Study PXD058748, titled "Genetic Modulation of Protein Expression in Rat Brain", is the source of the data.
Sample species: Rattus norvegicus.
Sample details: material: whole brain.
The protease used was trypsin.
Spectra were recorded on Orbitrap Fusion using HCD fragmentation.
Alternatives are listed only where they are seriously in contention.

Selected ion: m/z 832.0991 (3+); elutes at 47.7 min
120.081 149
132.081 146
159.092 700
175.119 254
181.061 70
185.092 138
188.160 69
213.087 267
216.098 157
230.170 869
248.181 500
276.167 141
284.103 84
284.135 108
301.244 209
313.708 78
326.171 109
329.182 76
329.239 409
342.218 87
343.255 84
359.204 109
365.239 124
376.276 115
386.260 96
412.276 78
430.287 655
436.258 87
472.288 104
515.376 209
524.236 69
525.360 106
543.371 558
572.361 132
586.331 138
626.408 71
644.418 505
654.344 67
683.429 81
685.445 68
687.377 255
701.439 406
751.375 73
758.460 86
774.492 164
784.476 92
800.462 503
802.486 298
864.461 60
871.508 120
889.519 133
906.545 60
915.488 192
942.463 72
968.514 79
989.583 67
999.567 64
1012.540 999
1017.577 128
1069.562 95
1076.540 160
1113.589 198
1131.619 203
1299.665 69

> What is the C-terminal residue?
It is arginine (R).

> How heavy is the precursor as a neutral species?
2493.275 Da = 3 × (m/z − 1.00728).

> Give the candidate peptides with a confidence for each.
(+229.16)-VTITGTSQNWTPDLTNLM(+15.99)TR 99%

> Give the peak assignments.
159.092 = imm W, 175.119 = y1, 185.092 = internal-PD-CO, 213.087 = internal-PD, 216.098 = internal-SQ, 230.170 = whole tag, 276.167 = y2, 301.244 = a1, 326.171 = internal-PDL, 329.182 = internal-LTN, 329.239 = b1, 359.204 = y3-CH4SO, 412.276 = b2-H2O, 430.287 = b2, 472.288 = y4-CH4SO, 515.376 = a3, 525.360 = b3-H2O, 543.371 = b3, 586.331 = y5-CH4SO, 626.408 = b4-H2O, 644.418 = b4, 654.344 = internal-PDLTNL, 683.429 = b5-H2O, 687.377 = y6-CH4SO, 701.439 = b5, 751.375 = y6, 774.492 = a6, 784.476 = b6-H2O, 800.462 = y7-CH4SO, 802.486 = b6, 864.461 = y7, 871.508 = b7-H2O, 889.519 = b7, 915.488 = y8-CH4SO, 989.583 = a8, 999.567 = b8-H2O, 1012.540 = y9-CH4SO, 1017.577 = b8, 1076.540 = y9, 1113.589 = y10-CH4SO, 1131.619 = b9, 1299.665 = y11-CH4SO

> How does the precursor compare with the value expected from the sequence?
The calculated m/z equals 832.0985; accordingly, the error equals +0.7 ppm.

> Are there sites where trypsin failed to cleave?
Missed sites: 0.

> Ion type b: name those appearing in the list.
b1, b2, b3, b4, b5, b6, b7, b8 and b9.

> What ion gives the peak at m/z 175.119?
You are looking at y1 at m/z 175.119, which corresponds to the last residue (R), charge 1+.